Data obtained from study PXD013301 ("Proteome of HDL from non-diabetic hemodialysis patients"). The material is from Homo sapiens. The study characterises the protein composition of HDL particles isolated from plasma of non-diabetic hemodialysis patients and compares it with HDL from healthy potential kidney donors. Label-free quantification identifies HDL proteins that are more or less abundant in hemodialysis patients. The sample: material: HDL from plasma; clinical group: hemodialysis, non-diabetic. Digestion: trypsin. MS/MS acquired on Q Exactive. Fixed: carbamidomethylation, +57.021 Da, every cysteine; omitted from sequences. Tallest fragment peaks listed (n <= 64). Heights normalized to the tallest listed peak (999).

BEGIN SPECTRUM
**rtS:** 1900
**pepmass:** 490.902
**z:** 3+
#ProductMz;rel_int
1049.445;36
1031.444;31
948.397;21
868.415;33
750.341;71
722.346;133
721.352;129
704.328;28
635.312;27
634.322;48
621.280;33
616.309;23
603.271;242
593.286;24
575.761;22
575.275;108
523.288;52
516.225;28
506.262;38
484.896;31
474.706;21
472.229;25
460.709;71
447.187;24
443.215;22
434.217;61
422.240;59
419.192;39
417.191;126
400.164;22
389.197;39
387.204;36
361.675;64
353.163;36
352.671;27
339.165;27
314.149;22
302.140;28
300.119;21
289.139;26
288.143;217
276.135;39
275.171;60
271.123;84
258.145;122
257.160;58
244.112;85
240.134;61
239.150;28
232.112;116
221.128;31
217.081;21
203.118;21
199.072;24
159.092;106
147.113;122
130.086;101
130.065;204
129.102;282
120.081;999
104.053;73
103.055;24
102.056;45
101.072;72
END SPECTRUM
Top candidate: MREWFSE[Dehydrated]TFQK (good)
Chemical formula: C68H95N17O18S
Matched intensity: 74%
From protein: Apolipoprotein C-I (APOC1, P02654)
Measured neutral mass: 1469.684 Da
Residues the ladder does not order: M1-E3
Peaks accounted for:
- 101.072: imm(Q)
- 102.056: imm(E)
- 104.053: imm(M)
- 120.081: imm(F)
- 129.102: y1-H2O
- 130.086: y1-NH3
- 147.113: y1
- 159.092: imm(W)
- 199.072: int SE[Dehydrated]
- 257.160: y2-H2O
- 258.145: y2-NH3
- 271.123: b2-NH3
- 275.171: y2
- 276.135: int FQ
- 300.119: int SE[Dehydrated]T
- 302.140: b4++
- 352.671: y6-NH3++
- 389.197: a3
- 400.164: b3-NH3
- 417.191: b3
- 419.192: b6++
- 422.240: y3
- 447.187: int FSE[Dehydrated]T
- 472.229: int REW
- 474.706: b7++
- 484.896: precursor-H2O+++
- 506.262: y4-NH3
- 516.225: b8-H2O++
- 523.288: y4
- 575.275: a4
- 603.271: b4
- 616.309: y5-H2O
- 634.322: y5
- 704.328: y6-NH3
- 721.352: y6
- 722.346: a5
- 750.341: b5
- 868.415: y7
- 948.397: b7
- 1031.444: b8-H2O
- 1049.445: b8